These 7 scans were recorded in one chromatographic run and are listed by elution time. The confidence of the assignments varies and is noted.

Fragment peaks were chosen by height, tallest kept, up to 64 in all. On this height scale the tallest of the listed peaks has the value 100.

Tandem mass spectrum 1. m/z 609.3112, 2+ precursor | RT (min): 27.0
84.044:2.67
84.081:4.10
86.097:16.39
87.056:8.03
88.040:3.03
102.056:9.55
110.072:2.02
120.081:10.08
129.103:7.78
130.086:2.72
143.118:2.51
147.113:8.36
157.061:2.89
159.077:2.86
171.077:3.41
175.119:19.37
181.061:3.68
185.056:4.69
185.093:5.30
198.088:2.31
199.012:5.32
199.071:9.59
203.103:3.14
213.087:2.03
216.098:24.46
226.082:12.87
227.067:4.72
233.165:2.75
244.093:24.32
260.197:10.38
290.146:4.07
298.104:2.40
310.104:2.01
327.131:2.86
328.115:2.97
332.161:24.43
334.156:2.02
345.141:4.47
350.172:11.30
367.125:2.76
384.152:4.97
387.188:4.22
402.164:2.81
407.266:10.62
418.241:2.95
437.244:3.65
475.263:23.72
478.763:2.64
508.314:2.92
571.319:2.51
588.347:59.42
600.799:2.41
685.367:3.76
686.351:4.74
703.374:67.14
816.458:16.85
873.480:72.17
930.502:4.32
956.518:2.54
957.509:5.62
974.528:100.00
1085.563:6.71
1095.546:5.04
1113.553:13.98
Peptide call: NETGIDLGKDR
Certainty: 99%
Mass error: +2.5 ppm; Bonds covered: 9 of 10; From protein: Chaperone protein DnaK (dnaK, A0A0B7GVT9); Position in protein: 240-250; Measured neutral mass: 1216.608 Da
Peak labels: 175.12 y1 +R, 290.15 y2 +D, 418.24 y3 +K, 475.26 y4 +G, 588.35 y5 +L, 703.37 y6 +D, 816.46 y7 +I, 873.48 y8 +G, 437.24 y8^2+, 974.53 y9 +T, 244.09 b2 +NE, 345.14 b3 +T, 402.16 b4 +G, 571.32 y5-NH3, 685.37 y6-H2O, 686.35 y6-NH3, 956.52 y9-H2O, 957.51 y9-NH3, 478.76 y9-H2O^2+, 1085.56 y10-H2O, 226.08 b2-H2O, 227.07 b2-NH3, 327.13 b3-H2O, 328.12 b3-NH3, 384.15 b4-H2O, 87.06 a1, 216.10 a2, 600.80 prec-NH3^2+, 159.08 int TG, 387.19 int TGID, 84.04 imm E-H2O, 84.08 imm K-NH3, 86.10 imm L/I, 88.04 imm D, 102.06 imm E

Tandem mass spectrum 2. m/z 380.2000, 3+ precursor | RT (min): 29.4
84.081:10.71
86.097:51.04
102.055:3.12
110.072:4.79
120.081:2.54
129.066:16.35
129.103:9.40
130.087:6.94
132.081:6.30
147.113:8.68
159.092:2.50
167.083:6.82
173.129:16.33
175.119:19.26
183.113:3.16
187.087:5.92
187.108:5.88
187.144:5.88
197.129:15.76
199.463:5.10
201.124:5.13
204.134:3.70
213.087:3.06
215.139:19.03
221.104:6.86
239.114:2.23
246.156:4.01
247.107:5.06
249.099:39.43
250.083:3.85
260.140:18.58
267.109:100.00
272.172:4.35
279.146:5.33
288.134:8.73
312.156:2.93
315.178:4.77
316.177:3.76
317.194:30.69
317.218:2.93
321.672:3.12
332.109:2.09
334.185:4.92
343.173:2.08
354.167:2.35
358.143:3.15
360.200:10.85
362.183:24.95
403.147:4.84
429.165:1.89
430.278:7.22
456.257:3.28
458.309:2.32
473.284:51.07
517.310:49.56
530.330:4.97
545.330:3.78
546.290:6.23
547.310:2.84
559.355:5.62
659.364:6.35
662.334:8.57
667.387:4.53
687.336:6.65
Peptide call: IDGADHELIR
Certainty: 65%
Alternative assignments: another sequence or form [35%]
Measured neutral mass: 1137.578 Da
Peak labels: 175.12 y1 +R, 530.33 y4 +ELI, 667.39 y5 +H, 201.12 a2, 86.10 imm L/I, 102.06 imm E, 110.07 imm H

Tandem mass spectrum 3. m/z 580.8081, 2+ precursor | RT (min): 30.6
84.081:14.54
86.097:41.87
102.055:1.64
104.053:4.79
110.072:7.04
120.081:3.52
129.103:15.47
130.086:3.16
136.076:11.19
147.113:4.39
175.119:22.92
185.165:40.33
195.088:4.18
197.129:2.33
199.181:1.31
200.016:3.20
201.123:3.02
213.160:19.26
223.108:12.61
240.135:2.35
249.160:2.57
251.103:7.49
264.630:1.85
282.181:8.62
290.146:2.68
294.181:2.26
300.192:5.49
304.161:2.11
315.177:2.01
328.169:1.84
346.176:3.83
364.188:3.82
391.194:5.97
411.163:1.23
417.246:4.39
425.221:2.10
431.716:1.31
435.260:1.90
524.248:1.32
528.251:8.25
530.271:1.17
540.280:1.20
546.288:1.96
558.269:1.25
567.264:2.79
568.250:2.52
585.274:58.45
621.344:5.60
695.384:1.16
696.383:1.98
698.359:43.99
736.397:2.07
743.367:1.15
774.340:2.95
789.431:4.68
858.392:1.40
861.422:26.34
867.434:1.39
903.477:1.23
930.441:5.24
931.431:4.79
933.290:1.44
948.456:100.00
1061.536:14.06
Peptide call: VLSYLGHTDR
Certainty: 90%
Mass error: +2.6 ppm; Bonds covered: 9 of 9; Measured neutral mass: 1159.602 Da
Peak labels: 175.12 y1 +R, 290.15 y2 +D, 391.19 y3 +T, 528.25 y4 +H, 585.27 y5 +G, 698.36 y6 +L, 861.42 y7 +Y, 948.46 y8 +S, 1061.54 y9 +L, 213.16 b2 +VL, 300.19 b3 +S, 567.26 y5-H2O, 568.25 y5-NH3, 930.44 y8-H2O, 931.43 y8-NH3, 282.18 b3-H2O, 185.17 a2, 195.09 int GH, 201.12 int LS, 223.11 int SY-CO, 251.10 int SY, 346.18 int LSY-H2O, 364.19 int LSY, 411.16 int GHTD, 86.10 imm L/I, 110.07 imm H, 136.08 imm Y

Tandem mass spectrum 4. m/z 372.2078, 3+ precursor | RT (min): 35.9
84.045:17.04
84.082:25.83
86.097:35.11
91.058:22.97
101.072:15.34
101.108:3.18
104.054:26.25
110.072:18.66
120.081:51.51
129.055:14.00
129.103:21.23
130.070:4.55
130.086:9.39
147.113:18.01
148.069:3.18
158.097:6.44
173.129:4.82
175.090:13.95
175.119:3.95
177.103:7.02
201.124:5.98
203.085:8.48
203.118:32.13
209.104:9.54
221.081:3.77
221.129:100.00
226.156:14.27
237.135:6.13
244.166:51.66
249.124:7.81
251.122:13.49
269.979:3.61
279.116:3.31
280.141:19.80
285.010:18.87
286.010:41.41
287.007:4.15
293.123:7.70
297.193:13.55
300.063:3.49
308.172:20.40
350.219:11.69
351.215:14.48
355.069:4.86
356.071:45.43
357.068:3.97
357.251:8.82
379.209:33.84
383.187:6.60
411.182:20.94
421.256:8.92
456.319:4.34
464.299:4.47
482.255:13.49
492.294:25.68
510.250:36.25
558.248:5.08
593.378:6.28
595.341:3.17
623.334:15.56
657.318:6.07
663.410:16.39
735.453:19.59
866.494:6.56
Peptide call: TFMAAHVIPK
Certainty: 99%
Mass error: +1.0 ppm; Bonds covered: 7 of 9; From protein: Imidazolonepropionase (hutI, A0A0B7H2H9); Position in protein: 181-190; Measured neutral mass: 1113.602 Da
Peak labels: 147.11 y1 +K, 244.17 y2 +P, 357.25 y3 +I, 456.32 y4 +V, 593.38 y5 +H, 297.19 y5^2+, 735.45 y7 +AA, 866.49 y8 +M, 249.12 b2 +TF, 129.10 y1-H2O, 130.09 y1-NH3, 226.16 y2-H2O, 221.13 a2, 280.14 int AAH, 308.17 int AHV, 350.22 int HVI, 379.21 int AAHV, 411.18 int MAAH, 421.26 int AHVI, 84.08 imm K-NH3, 86.10 imm L/I, 101.11 imm K, 104.05 imm M, 110.07 imm H, 120.08 imm F

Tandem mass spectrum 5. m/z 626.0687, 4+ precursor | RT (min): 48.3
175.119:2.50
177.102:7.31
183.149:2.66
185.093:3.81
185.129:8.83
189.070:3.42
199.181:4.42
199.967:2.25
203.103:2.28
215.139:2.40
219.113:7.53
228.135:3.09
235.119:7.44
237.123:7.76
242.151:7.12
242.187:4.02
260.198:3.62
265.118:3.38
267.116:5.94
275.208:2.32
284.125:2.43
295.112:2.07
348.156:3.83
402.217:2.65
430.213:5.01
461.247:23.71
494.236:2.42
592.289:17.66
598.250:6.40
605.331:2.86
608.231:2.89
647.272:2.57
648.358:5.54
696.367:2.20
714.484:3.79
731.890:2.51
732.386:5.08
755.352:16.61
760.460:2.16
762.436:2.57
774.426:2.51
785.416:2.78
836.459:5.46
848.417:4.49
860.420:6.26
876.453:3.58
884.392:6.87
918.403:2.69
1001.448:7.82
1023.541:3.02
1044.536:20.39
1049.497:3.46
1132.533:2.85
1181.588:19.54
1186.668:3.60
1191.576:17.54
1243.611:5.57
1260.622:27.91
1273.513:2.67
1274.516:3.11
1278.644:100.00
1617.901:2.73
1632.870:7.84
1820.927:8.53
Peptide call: IATTYMGMGLAIPHGTTHGTETIK
Certainty: 90%
Mass error: +0.1 ppm; Bonds covered: 11 of 23; From protein: PTS system mannitol-specific EIICBA component (mtlA, A0A0B7H307); Position in protein: 521-544; Measured neutral mass: 2500.246 Da
Peak labels: 260.20 y2 +IK, 648.36 y6, 785.42 y7 +H, 1044.54 y10 +GTT, 1181.59 y11 +H, 1278.64 y12 +P, 696.37 y13^2+ +I, 731.89 y14^2+ +A, 1632.87 y16 +GL, 1820.93 y18 +GM, 185.13 b2 +IA, 242.19 y2-H2O, 1260.62 y12-H2O, 1049.50 y20-NH3^2+, 185.09 int TT-H2O, 189.07 int MG, 203.10 int TT, 215.14 int TI, 235.12 int PH, 237.12 int TY-CO, 242.15 int GLA, 265.12 int TY, 267.12 int YM-CO, 295.11 int YM, 494.24 int PHGTT

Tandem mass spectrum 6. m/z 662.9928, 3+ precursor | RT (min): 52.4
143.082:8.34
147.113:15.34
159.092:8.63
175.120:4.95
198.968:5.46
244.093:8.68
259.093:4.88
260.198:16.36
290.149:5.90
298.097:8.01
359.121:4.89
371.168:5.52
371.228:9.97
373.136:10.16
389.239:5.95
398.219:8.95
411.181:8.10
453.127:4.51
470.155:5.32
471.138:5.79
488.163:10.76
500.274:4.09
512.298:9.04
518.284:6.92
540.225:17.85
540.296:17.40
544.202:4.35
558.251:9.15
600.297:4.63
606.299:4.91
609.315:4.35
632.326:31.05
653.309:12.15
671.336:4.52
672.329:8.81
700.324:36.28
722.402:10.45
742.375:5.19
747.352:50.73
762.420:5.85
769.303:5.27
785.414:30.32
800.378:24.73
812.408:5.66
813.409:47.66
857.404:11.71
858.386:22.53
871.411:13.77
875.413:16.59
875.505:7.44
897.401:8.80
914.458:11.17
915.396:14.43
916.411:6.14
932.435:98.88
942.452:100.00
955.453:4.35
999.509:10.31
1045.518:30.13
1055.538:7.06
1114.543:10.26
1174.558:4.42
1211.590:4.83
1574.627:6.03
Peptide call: AAFLHC[Carbamidomethyl]LELGQDNEEIK
Certainty: 99%
Mass error: +2.5 ppm; Bonds covered: 14 of 16; From protein: Tetratricopeptide repeat protein (FUT82_13150, A0A0B7GWN4); Position in protein: 278-294; Measured neutral mass: 1985.957 Da
Peak labels: 147.11 y1 +K, 260.20 y2 +I, 389.24 y3 +E, 518.28 y4 +E, 632.33 y5 +N, 747.35 y6 +D, 875.41 y7 +Q, 932.44 y8 +G, 1045.52 y9 +L, 1174.56 y10 +E, 143.08 b2 +AA, 290.15 b3 +F, 540.30 b5 +LH, 700.32 b6 +C[Carbamidomethyl], 813.41 b7 +L, 942.45 b8 +E, 1055.54 b9 +L, 371.23 y3-H2O, 500.27 y4-H2O, 857.40 y7-H2O, 858.39 y7-NH3, 512.30 a5, 672.33 a6, 785.41 a7, 914.46 a8, 244.09 int QD, 259.09 int EE, 298.10 int HC[Carbamidomethyl], 359.12 int DNE, 373.14 int NEE, 398.22 int FLH, 411.18 int LHC[Carbamidomethyl], 488.16 int DNEE, 540.23 int HC[Carbamidomethyl]LE, 558.25 int FLHC[Carbamidomethyl]

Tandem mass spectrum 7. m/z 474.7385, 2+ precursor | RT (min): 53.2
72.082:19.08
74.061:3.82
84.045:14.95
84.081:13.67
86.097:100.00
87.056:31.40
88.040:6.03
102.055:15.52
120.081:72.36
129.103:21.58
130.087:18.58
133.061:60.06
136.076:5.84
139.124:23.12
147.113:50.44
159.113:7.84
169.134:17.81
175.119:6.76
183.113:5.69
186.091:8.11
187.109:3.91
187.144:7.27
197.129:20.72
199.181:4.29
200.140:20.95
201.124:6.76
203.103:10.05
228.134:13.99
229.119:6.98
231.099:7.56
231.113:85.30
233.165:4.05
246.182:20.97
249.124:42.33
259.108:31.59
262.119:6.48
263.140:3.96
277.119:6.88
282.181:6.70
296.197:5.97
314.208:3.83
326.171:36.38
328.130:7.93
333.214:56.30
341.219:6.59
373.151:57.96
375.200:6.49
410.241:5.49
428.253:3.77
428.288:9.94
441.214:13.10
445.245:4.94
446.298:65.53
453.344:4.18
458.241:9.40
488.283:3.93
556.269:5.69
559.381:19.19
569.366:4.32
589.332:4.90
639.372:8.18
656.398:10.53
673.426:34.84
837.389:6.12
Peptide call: TEPVEFIN
Certainty: 90%
Mass error: +2.6 ppm; Bonds covered: 3 of 7; From protein: Nitroreductase family protein (FUT82_07245, A0A0B7GP72); Position in protein: 164-171; Measured neutral mass: 947.462 Da
Peak labels: 133.06 y1 +N, 231.10 b2 +TE, 556.27 b5 +PVE, 228.13 y2-H2O, 229.12 y2-NH3, 375.20 y3-H2O, 74.06 a1, 203.10 a2, 326.17 int EPV, 72.08 imm V, 84.05 imm E-H2O, 86.10 imm L/I, 87.06 imm N, 102.06 imm E, 120.08 imm F
Probable second peptide in the scan: EFNILSVK, 2+, precursor 475.27. Ions: 147.11 y1, 246.18 y2, 277.12 b2, 333.21 y3, 446.30 y4, 559.38 y5, 673.43 y6

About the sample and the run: Experimental condition: organism: Treponema phagedenis; material: cell pellet. Proteins were digested with trypsin. The instrument used was Q Exactive.